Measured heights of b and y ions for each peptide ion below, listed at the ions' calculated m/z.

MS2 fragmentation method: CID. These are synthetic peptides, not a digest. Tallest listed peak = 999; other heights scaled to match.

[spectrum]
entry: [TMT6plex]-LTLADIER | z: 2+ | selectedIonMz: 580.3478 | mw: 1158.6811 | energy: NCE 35
mz abundance ion
175.119 90 y1
343.254 90 b1
417.246 739 y3
444.302 50 b2
532.273 20 y4
557.386 70 b3
603.310 30 y5
628.423 70 b4
716.394 40 y6
743.450 999 b5
817.441 180 y7
856.534 110 b6
985.577 210 b7

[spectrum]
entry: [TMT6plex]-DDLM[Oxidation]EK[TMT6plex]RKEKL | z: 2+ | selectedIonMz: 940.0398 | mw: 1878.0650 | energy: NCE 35
mz abundance ion
345.197 80 b1
580.372 40 y7 2+
603.826 110 b6 2+
653.889 160 y8 2+
673.436 20 y5
681.876 10 b7 2+
710.431 230 y9 2+
745.924 30 b8 2+
767.945 50 y10 2+
810.445 320 b9 2+
874.492 999 b10 2+
1206.644 40 b6
1306.771 30 y8
1419.855 70 y9
1534.882 30 y10
1619.883 20 b9

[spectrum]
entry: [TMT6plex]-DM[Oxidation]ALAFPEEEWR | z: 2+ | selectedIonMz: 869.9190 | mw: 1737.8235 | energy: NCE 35
mz abundance ion
345.197 500 b1
361.198 999 y2
490.241 500 y3
619.283 500 y4
676.354 250 b4
748.326 500 y5
845.379 999 y6
894.459 749 b6
992.447 500 y7
1063.484 500 y8
1120.555 250 b8
1176.568 250 y9
1249.597 250 b9
1378.640 749 b10

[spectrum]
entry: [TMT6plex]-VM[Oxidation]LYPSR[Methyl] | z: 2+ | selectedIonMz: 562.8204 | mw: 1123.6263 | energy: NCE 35
mz abundance ion
189.135 330 y1
325.187 30 y5 2+
329.239 689 b1
373.219 230 y3
476.274 210 b2
536.283 290 y4
589.358 270 b3
649.367 300 y5
752.421 999 b4
796.402 500 y6
849.474 20 b5
936.506 549 b6

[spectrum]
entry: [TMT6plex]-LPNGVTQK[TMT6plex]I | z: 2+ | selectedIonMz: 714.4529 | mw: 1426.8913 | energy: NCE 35
mz abundance ion
343.254 470 b1
489.360 80 y2
543.329 270 y8 2+
554.350 40 b3
611.371 40 b4
617.418 60 y3
648.906 150 b8 2+
718.466 140 y4
811.488 20 b6
817.534 30 y5
874.556 470 y6
939.546 30 b7
988.599 30 y7
1085.652 999 y8

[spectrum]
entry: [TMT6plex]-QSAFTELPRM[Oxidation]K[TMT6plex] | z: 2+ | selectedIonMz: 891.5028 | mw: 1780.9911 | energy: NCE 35
mz abundance ion
358.229 408 b1
376.276 289 y1
445.261 276 b2
516.298 368 b3
523.311 39 y2
560.323 26 y7 2+
630.351 105 b9 2+
633.858 105 y8 2+
663.366 394 b4
669.376 66 y9 2+
679.412 118 y3
703.869 250 b10 2+
712.892 999 y10 2+
764.414 342 b5
776.465 841 y4
893.457 289 b6
1006.541 723 b7
1018.592 79 y6
1103.593 39 b8
1119.639 145 y7
1259.695 210 b9
1266.708 171 y8
1337.745 237 y9
1406.730 92 b10
1424.777 408 y10

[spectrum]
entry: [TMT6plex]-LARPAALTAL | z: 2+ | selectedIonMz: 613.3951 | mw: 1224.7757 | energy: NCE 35
mz abundance ion
203.139 40 y2
304.187 20 y3
343.254 80 b1
369.745 40 b5 2+
405.263 100 b6 2+
414.291 50 b2
417.271 20 y4
442.272 10 y9 2+
461.805 230 b7 2+
512.329 999 b8 2+
547.848 779 b9 2+
570.393 100 b3
656.398 50 y7
738.482 30 b5
809.519 80 b6
812.499 30 y8
883.536 190 y9
922.604 170 b7
1023.651 110 b8
1094.688 50 b9